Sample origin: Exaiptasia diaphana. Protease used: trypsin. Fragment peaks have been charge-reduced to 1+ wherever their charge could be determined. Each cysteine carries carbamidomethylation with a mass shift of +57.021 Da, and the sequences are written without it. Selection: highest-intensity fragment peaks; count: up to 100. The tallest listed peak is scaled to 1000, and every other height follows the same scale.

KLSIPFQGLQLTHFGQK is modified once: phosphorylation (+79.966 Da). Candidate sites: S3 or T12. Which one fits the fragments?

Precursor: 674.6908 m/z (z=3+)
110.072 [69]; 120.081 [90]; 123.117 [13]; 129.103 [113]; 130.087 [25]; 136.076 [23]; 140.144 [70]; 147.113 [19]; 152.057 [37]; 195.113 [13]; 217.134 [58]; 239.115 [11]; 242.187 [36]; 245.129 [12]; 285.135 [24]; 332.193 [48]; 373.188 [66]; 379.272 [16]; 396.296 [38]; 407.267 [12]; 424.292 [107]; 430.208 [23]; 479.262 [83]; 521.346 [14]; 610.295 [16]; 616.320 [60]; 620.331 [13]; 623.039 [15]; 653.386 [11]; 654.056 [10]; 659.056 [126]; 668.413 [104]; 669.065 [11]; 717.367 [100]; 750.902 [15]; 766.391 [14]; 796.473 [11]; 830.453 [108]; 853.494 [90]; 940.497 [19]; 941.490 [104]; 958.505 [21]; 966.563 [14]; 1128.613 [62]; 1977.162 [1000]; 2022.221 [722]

ion(s): y6+ at 717.367, y7+ at 830.453 and y10+ at 1128.613 | fits: S3 | does not fit: T12. The position is S3, as in KLS[Phospho]IPFQGLQLTHFGQK.

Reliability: near certain, 99%
Explained peaks: imm. H 110.07, imm. F 120.08, y1-H2O+ 129.10, y1-NH3+ 130.09, y1+ 147.11, b2+ 242.19, y3+ 332.19, internal PFQ 373.19, b4-H3PO4+ 424.29, internal PFQG 430.21, y4+ 479.26, b5-H3PO4+ 521.35, y5+ 616.32, y11-NH3++ 620.33, b6-H3PO4+ 668.41, y6+ 717.37, y13++ 750.90, b6+ 766.39, b7-H3PO4+ 796.47, y7+ 830.45, b8-H3PO4+ 853.49, y8-H2O+ 940.50, y8-NH3+ 941.49, y8+ 958.51, y10+ 1128.61